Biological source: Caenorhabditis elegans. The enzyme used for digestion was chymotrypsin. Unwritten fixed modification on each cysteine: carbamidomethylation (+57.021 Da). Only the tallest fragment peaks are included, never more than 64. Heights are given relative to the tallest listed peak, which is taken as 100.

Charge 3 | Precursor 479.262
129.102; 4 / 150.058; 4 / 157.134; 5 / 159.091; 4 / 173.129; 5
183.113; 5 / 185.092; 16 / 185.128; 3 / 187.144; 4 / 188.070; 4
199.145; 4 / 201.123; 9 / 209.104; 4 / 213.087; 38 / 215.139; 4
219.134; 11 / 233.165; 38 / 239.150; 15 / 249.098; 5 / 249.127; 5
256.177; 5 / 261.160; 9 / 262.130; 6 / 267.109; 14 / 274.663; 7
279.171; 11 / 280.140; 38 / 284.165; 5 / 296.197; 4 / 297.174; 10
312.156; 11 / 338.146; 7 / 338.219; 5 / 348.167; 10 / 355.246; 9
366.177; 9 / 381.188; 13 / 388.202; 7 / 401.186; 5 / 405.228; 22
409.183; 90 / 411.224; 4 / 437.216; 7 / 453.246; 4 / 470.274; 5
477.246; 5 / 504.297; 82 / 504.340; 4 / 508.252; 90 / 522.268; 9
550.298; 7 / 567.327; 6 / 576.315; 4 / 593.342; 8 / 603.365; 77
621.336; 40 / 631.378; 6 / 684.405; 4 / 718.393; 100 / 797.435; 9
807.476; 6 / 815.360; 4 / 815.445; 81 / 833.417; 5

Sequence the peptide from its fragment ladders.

The precursor is at m/z 479.262, its charge is 3+, and its neutral mass is 1434.764 Da.

The y series goes from the C-terminus, and its starting value is water plus a proton (19.018):
y1 150.058: +131.040 = M
y2 249.127: +99.069 = V
y3 405.228: +156.101 = R
y4 504.297: +99.069 = V
y5 603.365: +99.068 = V
y7 815.445: +212.080 = possibly D + P
MH+ exceeds the last y ion by 620.33, corresponding to a gap (residues unknown)

Reading from the N-terminal end, the b series starts at a proton (1.007):
b 280.140: +279.133 = a gap (residues unknown)
b 409.183: +129.043 = E
b 508.252: +99.069 = V
b 621.336: +113.084 = L/I
b 718.393: +97.057 = P
b 833.417: +115.024 = D

So far the sequence reads [279.133]EVLPDVVRVM, with masses in place of the unread parts. L is written for L/I.

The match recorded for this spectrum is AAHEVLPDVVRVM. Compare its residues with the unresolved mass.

- AAH: calculated 279.133, observed 279.133
Total: 1434.765 Da calculated, 1434.764 Da from the precursor.

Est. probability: 0.99
Ions assigned:
- b7, 718.393
- b5, 508.252
- b4, 409.183
- y4, 504.297
- y7, 815.445
- y5, 603.365
- b6, 621.336
- internal-PD, 213.087
- b3, 280.140
- y3, 405.228
- internal-PD-28, 185.092
- internal-HE, 267.109
- a4, 381.188
- internal-PDV, 312.156
- internal-HEV-18, 348.167
- internal-VVR, 355.246
- internal-HEV, 366.177
- y7-18, 797.435
- a6, 593.342
- internal-AHE, 338.146
- y3-17, 388.202
- internal-AHEV, 437.216
- internal-PDVVR, 567.327
- b3-18, 262.130
- internal-VR, 256.177
- y2, 249.127
- internal-HE-18, 249.098
- internal-DVVR, 470.274
- b8, 833.417
- internal-AH, 209.104
- y1, 150.058
- internal-VV, 199.145
- internal-PDVV, 411.224